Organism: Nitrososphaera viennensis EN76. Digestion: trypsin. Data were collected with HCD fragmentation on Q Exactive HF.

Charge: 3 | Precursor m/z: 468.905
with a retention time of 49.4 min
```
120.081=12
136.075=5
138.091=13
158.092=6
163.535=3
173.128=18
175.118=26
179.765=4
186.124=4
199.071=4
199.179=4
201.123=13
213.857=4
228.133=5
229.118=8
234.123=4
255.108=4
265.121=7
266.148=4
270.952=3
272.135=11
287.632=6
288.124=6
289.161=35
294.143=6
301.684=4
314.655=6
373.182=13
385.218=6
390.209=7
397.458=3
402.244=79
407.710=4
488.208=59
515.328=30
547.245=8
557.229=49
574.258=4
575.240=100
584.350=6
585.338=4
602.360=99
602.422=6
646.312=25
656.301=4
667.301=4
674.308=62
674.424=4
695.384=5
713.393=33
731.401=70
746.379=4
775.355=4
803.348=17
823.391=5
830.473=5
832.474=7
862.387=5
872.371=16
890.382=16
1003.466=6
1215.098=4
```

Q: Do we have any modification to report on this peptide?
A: Affirmative: deamidation on N4.

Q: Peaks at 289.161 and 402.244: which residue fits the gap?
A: The peaks are 113.083 apart, matching leucine or isoleucine (L/I) with residue mass 113.084.

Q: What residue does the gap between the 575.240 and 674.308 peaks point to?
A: The two peaks differ by 99.068; this matches valine (V), residue mass 99.068.

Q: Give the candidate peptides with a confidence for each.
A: RSEN[Deamidated]SVESLLNR [0.99]

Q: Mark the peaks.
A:
- y(1)-NH3, 158.092
- internal-SL-CO, 173.128
- y(1), 175.118
- internal-SL, 201.123
- internal-LN, 228.133
- internal-VE, 229.118
- y(2)-NH3, 272.135
- b(5)++, 288.124
- y(2), 289.161
- y(5)++, 301.684
- b(3), 373.182
- y(3)-NH3, 385.218
- y(3), 402.244
- b(4), 488.208
- y(4), 515.328
- a(5), 547.245
- b(5)-H2O, 557.229
- b(5), 575.240
- y(5)-H2O, 584.350
- y(5)-NH3, 585.338
- y(5), 602.360
- a(6), 646.312
- b(6)-H2O, 656.301
- b(6), 674.308
- y(6)-H2O, 713.393
- y(6), 731.401
- a(7), 775.355
- b(7), 803.348
- y(7), 830.473
- a(8), 862.387
- b(8)-H2O, 872.371
- b(8), 890.382
- b(9), 1003.466

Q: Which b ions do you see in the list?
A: b3, b4, b5, b6, b7, b8 and b9.

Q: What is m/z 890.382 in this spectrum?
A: Ion b(8) is the peak at m/z 890.382: the first 8 residues (RSENSVES), charge 1+.

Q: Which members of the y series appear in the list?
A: y1, y2, y3, y4, y5, y6 and y7.